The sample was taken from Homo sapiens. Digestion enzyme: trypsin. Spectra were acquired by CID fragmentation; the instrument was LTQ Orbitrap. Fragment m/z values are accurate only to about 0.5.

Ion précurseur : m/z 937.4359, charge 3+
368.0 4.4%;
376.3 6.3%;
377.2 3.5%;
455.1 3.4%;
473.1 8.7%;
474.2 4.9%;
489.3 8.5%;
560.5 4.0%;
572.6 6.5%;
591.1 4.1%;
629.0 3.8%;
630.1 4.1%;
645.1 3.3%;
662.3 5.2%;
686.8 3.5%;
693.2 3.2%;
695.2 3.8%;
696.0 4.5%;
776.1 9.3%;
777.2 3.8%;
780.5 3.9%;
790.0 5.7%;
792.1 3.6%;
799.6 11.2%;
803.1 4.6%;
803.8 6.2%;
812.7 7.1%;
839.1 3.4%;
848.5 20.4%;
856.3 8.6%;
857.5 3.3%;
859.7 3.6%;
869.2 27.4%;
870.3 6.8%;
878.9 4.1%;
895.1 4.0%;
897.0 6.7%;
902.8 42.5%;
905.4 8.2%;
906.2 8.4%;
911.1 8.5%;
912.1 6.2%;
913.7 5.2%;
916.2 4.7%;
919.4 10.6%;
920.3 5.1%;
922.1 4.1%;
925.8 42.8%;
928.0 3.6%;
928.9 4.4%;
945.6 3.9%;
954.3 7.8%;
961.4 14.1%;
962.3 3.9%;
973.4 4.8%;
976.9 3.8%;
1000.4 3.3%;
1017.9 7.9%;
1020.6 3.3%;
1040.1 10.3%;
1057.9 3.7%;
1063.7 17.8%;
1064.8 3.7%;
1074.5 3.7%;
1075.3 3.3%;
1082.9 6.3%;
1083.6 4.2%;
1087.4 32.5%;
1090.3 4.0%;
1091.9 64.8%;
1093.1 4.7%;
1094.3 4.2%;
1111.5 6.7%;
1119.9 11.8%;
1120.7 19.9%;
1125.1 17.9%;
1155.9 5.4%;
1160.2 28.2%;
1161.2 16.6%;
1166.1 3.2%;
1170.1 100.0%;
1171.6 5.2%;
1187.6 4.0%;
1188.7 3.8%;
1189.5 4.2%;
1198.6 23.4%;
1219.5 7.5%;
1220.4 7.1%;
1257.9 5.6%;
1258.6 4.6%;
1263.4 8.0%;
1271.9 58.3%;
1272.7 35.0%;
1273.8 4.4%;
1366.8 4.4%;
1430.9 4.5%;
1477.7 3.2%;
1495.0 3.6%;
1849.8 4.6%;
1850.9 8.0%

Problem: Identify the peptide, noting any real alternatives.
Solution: [+229.1629]-MTEAQEDGQSTSELIGQFGVGFYS (confidence 0.99)

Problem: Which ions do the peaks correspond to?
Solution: 455.1 is y(4)-H2O; 473.1 is y(4); 591.1 is b(3); 662.3 is b(4); 776.1 is y(7); 777.2 is y(7) iso1; 869.2 is b(14)²⁺; 919.4 is b(6); 920.3 is b(6) iso1; 925.8 is b(15)²⁺; 961.4 is y(9); 962.3 is y(9) iso1; 1017.9 is b(17)²⁺; 1091.9 is b(18)²⁺; 1119.9 is b(19)²⁺; 1187.6 is y(11); 1198.6 is b(21)²⁺; 1219.5 is b(9); 1220.4 is b(9) iso1; 1271.9 is b(22)²⁺; 1849.8 is b(15)

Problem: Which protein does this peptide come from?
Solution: Endoplasmin (HSP90B1, P14625), residues 178 to 201.

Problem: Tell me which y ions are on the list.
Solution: y4, y7, y9 and y11.

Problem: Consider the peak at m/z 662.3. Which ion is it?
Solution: Identity of m/z 662.3: b(4) - the first 4 residues (MTEA), charge 1+.